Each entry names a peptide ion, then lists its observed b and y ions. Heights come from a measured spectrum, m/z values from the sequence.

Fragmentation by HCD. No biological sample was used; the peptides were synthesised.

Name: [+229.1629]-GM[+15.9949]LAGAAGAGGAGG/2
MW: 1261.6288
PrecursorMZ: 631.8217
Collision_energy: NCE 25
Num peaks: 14
133.061 312 y2
204.098 250 y3
261.119 187 y4
318.141 437 y5
446.199 437 y7
517.237 94 y8
618.348 250 b4
675.370 187 b5
746.407 624 b6
817.444 999 b7
874.465 562 b8
945.503 780 b9
1002.524 375 b10
1059.545 281 b11

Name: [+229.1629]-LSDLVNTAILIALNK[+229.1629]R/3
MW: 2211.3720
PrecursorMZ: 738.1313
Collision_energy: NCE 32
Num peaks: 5
175.119 500 y1
545.313 500 b3
830.541 500 y5
834.540 999 y13++
935.570 999 y15++

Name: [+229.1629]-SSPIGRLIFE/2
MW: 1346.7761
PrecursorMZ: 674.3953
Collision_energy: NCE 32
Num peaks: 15
148.060 60 y1
295.129 450 y2
317.202 350 b1
404.234 440 b2
414.250 599 b6++
470.793 230 b7++
527.335 629 b8++
600.869 999 b9++
614.371 450 b4
671.393 110 b5
734.420 110 y6
847.504 50 y7
944.556 829 y8
1031.588 649 y9
1053.662 110 b8

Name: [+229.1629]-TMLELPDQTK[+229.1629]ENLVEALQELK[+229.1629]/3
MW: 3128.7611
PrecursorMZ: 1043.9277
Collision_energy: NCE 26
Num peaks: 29
331.218 250 b1
376.276 500 y1
462.258 125 b2
489.360 375 y2
575.342 250 b3
618.402 250 y3
704.385 375 b4
746.461 375 y4
808.460 250 b10++
817.469 624 b5
859.545 125 y5
872.981 375 b11++
930.003 125 b12++
930.582 250 y6
986.545 500 b13++
1029.549 999 b7
1036.079 500 b14++
1051.117 999 y14++
1059.625 250 y7
1100.600 375 b15++
1136.119 375 b16++
1157.157 749 y16++
1158.693 125 y8
1192.661 250 b17++
1213.699 250 y17++
1278.220 250 y18++
1321.212 250 b19++
1334.762 125 y19++
1385.820 125 y10

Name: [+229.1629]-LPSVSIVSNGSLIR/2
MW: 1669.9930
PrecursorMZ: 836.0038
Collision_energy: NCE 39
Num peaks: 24
175.119 260 y1
288.203 40 y2
343.254 999 b1
401.287 30 y3
440.307 20 b2
488.319 20 y4
527.339 80 b3
545.341 50 y5
626.407 70 b4
659.383 50 y6
713.440 130 b5
746.416 100 y7
826.524 110 b6
845.484 110 y8
925.592 70 b7
958.568 50 y9
1012.624 20 b8
1045.600 160 y10
1126.667 20 b9
1144.668 50 y11
1231.700 70 y12
1270.720 20 b11
1328.753 999 y13
1496.889 30 b13

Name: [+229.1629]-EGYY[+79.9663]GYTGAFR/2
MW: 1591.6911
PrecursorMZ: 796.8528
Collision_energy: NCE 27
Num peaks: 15
175.119 679 y1
322.187 200 y2
359.213 999 b1
393.224 140 y3
416.234 280 b2
450.246 290 y4
551.294 120 y5
579.298 100 b3
1014.408 120 y8
1042.412 200 b6
1143.460 130 b7
1177.471 250 y9
1234.493 649 y10
1271.518 310 b9
1418.587 320 b10

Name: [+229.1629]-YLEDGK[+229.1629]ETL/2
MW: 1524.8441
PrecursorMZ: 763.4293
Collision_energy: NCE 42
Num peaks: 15
132.102 20 y1
233.150 10 y2
393.234 999 b1
506.318 380 b2
582.837 60 b6++
635.360 280 b3
647.358 110 b7++
697.882 20 b8++
719.450 70 y4
750.387 689 b4
776.472 539 y5
807.409 100 b5
891.498 130 y6
1020.541 130 y7
1133.625 120 y8

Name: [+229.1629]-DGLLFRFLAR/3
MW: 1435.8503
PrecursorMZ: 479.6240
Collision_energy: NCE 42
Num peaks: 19
175.119 709 y1
246.156 120 y2
331.708 20 y5++
345.197 150 b1
359.240 140 y3
402.219 539 b2
405.243 30 y6++
461.785 30 y7++
466.282 340 b6++
506.309 410 y4
515.303 999 b3
518.327 30 y8++
539.816 140 b7++
546.837 529 y9++
596.358 120 b8++
628.387 430 b4
631.877 70 b9++
775.455 70 b5
1078.625 20 b7

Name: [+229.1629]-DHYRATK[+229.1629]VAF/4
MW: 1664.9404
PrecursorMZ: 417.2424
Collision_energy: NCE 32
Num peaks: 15
166.086 500 y1
237.123 100 y2
241.632 10 b2++
325.173 40 b6+++
345.197 210 b1
401.214 40 b4++
444.259 999 b7+++
477.282 669 b8+++
482.256 60 b2
487.256 20 b6++
500.961 490 b9+++
511.321 20 y7++
592.853 30 y8++
665.885 20 b7++
715.419 10 b8++

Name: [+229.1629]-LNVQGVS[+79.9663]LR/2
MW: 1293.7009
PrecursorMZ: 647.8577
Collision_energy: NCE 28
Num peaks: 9
175.119 739 y1
288.203 999 y2
343.254 390 b1
455.201 50 y3
457.297 230 b2
556.366 260 b3
684.424 320 b4
741.446 220 b5
840.514 150 b6

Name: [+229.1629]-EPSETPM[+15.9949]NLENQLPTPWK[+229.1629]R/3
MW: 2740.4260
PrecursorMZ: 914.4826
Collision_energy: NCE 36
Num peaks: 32
175.119 186 y1
359.213 711 b1
408.258 102 y4++
456.266 34 b2
507.308 271 y6++
532.377 34 y2
543.298 68 b3
563.850 85 y7++
627.880 51 y8++
672.340 288 b4
684.901 169 y9++
749.422 51 y10++
773.388 711 b5
805.964 34 y11++
815.509 186 y4
862.986 85 y12++
870.441 34 b6
916.557 51 y5
985.030 68 y14++
1013.609 999 y6
1017.476 68 b7
1035.554 17 y15++
1126.693 186 y7
1131.519 68 b8
1143.591 17 y17++
1192.118 68 y18++
1244.603 51 b9
1254.752 68 y8
1284.164 17 b18++
1368.795 152 y9
1497.838 102 y10
1610.922 34 y11

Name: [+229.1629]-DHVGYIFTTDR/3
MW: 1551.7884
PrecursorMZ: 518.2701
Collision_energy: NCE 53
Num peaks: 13
175.119 310 y1
241.632 130 b2++
290.146 30 y2
291.166 20 b3++
319.677 50 b4++
345.197 999 b1
391.194 40 y3
482.256 759 b2
492.241 70 y4
581.324 60 b3
638.346 90 b4
639.310 60 y5
752.394 10 y6

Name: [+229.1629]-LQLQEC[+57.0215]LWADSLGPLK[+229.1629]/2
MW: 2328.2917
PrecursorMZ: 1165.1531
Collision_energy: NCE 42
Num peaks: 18
343.254 679 b1
376.276 709 y1
471.313 999 b2
584.397 340 b3
586.413 380 y3
643.434 539 y4
712.456 300 b4
756.518 90 y5
841.498 240 b5
843.550 220 y6
958.577 40 y7
1001.529 250 b6
1029.614 50 y8
1114.613 130 b7
1215.693 30 y9
1300.692 30 b8
1371.729 10 b9
1486.756 30 b10

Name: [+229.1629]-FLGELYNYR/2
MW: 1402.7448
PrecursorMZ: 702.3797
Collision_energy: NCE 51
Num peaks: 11
175.119 689 y1
338.182 150 y2
377.239 829 b1
452.225 60 y3
490.323 340 b2
547.344 649 b3
615.289 40 y4
676.387 999 b4
728.373 60 y5
789.471 100 b5
914.437 20 y7